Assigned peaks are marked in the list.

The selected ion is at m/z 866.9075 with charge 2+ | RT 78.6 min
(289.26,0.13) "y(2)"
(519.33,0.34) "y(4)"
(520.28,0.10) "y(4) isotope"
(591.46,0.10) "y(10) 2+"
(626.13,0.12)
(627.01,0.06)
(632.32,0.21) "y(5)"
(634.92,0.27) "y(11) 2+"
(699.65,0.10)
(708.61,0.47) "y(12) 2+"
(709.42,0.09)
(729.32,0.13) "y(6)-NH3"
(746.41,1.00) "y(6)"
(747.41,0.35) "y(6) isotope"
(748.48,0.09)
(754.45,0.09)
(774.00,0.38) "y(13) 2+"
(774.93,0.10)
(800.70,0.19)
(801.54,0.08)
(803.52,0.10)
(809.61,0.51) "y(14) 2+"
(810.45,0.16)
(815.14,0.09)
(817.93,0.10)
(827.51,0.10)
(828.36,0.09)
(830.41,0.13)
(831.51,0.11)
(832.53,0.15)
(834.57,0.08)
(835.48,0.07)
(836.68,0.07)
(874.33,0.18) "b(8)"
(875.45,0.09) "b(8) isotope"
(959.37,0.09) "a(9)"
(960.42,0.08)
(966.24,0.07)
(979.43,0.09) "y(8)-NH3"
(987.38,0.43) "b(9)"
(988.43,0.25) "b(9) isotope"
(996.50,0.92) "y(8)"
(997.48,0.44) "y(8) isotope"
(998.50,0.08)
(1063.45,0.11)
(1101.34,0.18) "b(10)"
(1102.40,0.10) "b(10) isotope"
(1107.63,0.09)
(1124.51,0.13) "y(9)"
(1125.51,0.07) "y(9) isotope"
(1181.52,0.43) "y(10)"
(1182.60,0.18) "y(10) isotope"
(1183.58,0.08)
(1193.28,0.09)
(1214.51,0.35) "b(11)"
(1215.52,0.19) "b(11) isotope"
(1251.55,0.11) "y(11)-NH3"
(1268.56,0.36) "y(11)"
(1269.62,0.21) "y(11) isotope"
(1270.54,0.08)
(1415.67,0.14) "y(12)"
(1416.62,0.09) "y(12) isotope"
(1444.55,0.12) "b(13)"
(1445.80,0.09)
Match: DAMFSGQHINITENR
Posterior probability: 0.99
Modifications: none
Chemical formula: C72H113N23O25S
Calculated mass: 1731.7999 Da
Mass error: +0.3 ppm
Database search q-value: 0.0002
From protein: Glucose-6-phosphate isomerase (Pgi, P52029)
Location: 87-101
Species: Drosophila melanogaster
Stretches of unproven order: T12-E13, N14-R15

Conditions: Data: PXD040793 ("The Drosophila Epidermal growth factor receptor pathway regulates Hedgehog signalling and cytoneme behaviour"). The sample is from Drosophila melanogaster. Experimental condition: material: whole larvae; genotype: act-Gal4, Gal80ts > UAS-Ihog-RFP; treatment: RFP-Trap pull-down of Ihog-RFP; time: 18 h transgene expression; extract: RFP-Trap immunoprecipitate. enzyme=trypsin. The instrument was LTQ Orbitrap Velos, and the fragmentation method was CID. Expect fragment mass errors of up to 0.5 m/z.